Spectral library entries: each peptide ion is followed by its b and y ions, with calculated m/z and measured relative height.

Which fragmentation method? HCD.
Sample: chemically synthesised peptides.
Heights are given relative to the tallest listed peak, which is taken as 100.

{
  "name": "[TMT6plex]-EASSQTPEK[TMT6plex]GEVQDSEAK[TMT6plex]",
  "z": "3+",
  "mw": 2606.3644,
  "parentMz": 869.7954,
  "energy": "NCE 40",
  "peaks": [[359.213,85,"b1"],[376.276,65,"y1"],[430.250,48,"b2"],[447.313,69,"y2"],[517.282,41,"b3"],[604.314,38,"b4"],[663.387,100,"y4"],[708.890,17,"b9^2"],[732.373,73,"b5"],[737.401,11,"b10^2"],[774.935,18,"y10^2"],[778.414,31,"y5"],[801.922,33,"b11^2"],[833.420,70,"b6"],[851.457,11,"b12^2"],[887.983,30,"y12^2"],[906.473,29,"y6"],[915.486,7,"b13^2"],[930.473,3,"b7"],[938.507,6,"y13^2"],[972.999,21,"b14^2"],[1005.541,24,"y7"],[1016.515,8,"b15^2"],[1046.052,4,"y15^2"],[1059.516,20,"b8"],[1081.037,8,"b16^2"],[1089.568,7,"y16^2"],[1116.555,11,"b17^2"],[1125.087,6,"y17^2"],[1134.584,8,"y8"],[1191.605,33,"y9"],[1602.838,6,"b11"]]
}

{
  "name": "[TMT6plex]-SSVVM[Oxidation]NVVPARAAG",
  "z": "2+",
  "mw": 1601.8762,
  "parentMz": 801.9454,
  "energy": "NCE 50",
  "peaks": [[317.202,56,"b1"],[374.215,18,"y4"],[404.234,100,"b2"],[445.252,5,"y5"],[503.303,94,"b3"],[542.305,38,"y6"],[602.371,62,"b4"],[641.373,10,"y7"],[740.441,4,"y8"],[749.406,4,"b5"],[854.484,8,"y9"],[863.449,3,"b6"]]
}

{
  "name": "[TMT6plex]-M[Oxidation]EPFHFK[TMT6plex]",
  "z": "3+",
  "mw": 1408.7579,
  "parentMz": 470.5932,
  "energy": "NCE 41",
  "peaks": [[330.705,26,"y3^2"],[376.276,52,"y1"],[377.206,11,"b1"],[452.766,2,"y5^2"],[506.248,25,"b2"],[523.344,100,"y2"],[603.301,4,"b3"],[660.403,16,"y3"],[750.369,7,"b4"],[807.471,3,"y4"]]
}

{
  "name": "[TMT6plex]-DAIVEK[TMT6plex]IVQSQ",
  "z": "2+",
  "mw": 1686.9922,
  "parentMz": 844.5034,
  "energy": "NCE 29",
  "peaks": [[147.076,4,"y1"],[234.108,7,"y2"],[345.197,27,"b1"],[362.167,7,"y3"],[416.234,19,"b2"],[461.235,3,"y4"],[529.318,24,"b3"],[557.847,26,"b6^2"],[574.320,1,"y5"],[614.389,55,"b7^2"],[628.387,13,"b4"],[663.924,84,"b8^2"],[727.953,100,"b9^2"],[757.429,13,"b5"],[771.469,50,"b10^2"],[931.577,7,"y6"],[1060.620,7,"y7"],[1114.687,3,"b6"],[1159.688,8,"y8"],[1227.771,4,"b7"],[1272.772,3,"y9"],[1326.840,4,"b8"],[1343.810,5,"y10"]]
}

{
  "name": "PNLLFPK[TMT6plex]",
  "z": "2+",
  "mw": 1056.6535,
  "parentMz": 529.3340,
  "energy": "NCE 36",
  "peaks": [[212.103,47,"b2"],[325.187,48,"b3"],[376.276,27,"y1"],[438.271,11,"b4"],[473.328,100,"y2"],[585.340,2,"b5"],[620.397,44,"y3"],[733.481,17,"y4"],[846.565,9,"y5"],[960.608,3,"y6"]]
}

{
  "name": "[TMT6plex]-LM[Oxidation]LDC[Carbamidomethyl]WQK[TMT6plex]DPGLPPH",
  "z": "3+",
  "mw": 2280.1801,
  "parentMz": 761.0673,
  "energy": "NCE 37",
  "peaks": [[156.077,59,"y1"],[253.130,43,"y2"],[343.254,14,"b1"],[350.182,100,"y3"],[463.266,2,"y4"],[490.290,6,"b2"],[603.374,3,"b3"],[617.341,16,"y6"],[718.401,11,"b4"],[775.417,6,"b8^2"],[832.931,48,"b9^2"],[896.456,3,"y13^2"],[909.968,29,"b11^2"],[966.510,15,"b12^2"],[1063.563,1,"b14^2"],[1064.511,3,"b6"],[1192.569,1,"b7"]]
}

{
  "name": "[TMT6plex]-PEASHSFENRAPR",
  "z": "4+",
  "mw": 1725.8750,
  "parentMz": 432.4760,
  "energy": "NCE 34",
  "peaks": [[175.119,5,"y1"],[272.172,6,"y2"],[307.180,31,"y5^2"],[343.209,6,"y3"],[371.701,2,"y6^2"],[371.856,21,"y9^3"],[376.200,7,"b5^2"],[400.867,4,"y10^3"],[419.716,8,"b6^2"],[424.546,3,"y11^3"],[445.236,20,"y7^2"],[456.266,29,"b2"],[462.232,2,"b10^3"],[485.911,1,"b11^3"],[488.752,100,"y8^2"],[493.251,1,"b7^2"],[499.310,5,"y4"],[518.262,2,"b12^3"],[527.303,22,"b3"],[557.281,21,"y9^2"],[557.772,14,"b8^2"],[600.797,8,"y10^2"],[613.353,2,"y5"],[614.335,25,"b4"],[636.316,4,"y11^2"],[700.837,3,"y12^2"]]
}

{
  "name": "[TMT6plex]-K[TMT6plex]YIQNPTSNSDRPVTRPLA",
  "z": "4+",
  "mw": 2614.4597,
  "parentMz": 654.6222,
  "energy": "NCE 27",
  "peaks": [[432.291,50,"b3^2"],[455.285,50,"y8^2"],[553.342,50,"b5^2"],[621.676,100,"b12^3"]]
}

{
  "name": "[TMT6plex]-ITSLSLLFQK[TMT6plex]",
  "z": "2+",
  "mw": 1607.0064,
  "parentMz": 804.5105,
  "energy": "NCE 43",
  "peaks": [[343.254,100,"b1"],[376.276,84,"y1"],[444.302,52,"b2"],[504.334,58,"y2"],[531.334,73,"b3"],[644.418,48,"b4"],[651.403,64,"y3"],[731.450,91,"b5"],[764.487,30,"y4"],[844.534,38,"b6"],[877.571,13,"y5"],[957.618,31,"b7"],[964.603,16,"y6"],[1077.687,6,"y7"],[1104.687,8,"b8"],[1164.719,7,"y8"],[1232.745,2,"b9"],[1265.767,8,"y9"]]
}

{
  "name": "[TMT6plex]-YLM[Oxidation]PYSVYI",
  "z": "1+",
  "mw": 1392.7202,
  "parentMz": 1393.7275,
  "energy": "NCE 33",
  "peaks": [[295.165,4,"y2"],[393.234,65,"b1"],[506.318,100,"b2"],[653.353,65,"b3"],[741.382,10,"y6"],[750.406,3,"b4"],[913.469,11,"b5"],[1000.501,23,"b6"],[1099.570,12,"b7"],[1262.633,5,"b8"]]
}

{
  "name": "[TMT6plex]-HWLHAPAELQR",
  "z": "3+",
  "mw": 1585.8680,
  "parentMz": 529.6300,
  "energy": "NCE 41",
  "peaks": [[175.119,30,"y1"],[184.118,1,"b1^2"],[277.158,13,"b2^2"],[303.178,6,"y2"],[333.700,5,"b3^2"],[357.201,6,"y6^2"],[367.229,100,"b1"],[402.229,9,"b4^2"],[416.262,20,"y3"],[437.748,4,"b5^2"],[545.304,14,"y4"],[553.308,91,"b2"],[616.341,29,"y5"],[666.393,85,"b3"],[713.394,94,"y6"],[784.431,27,"y7"],[803.451,5,"b4"],[921.490,8,"y8"]]
}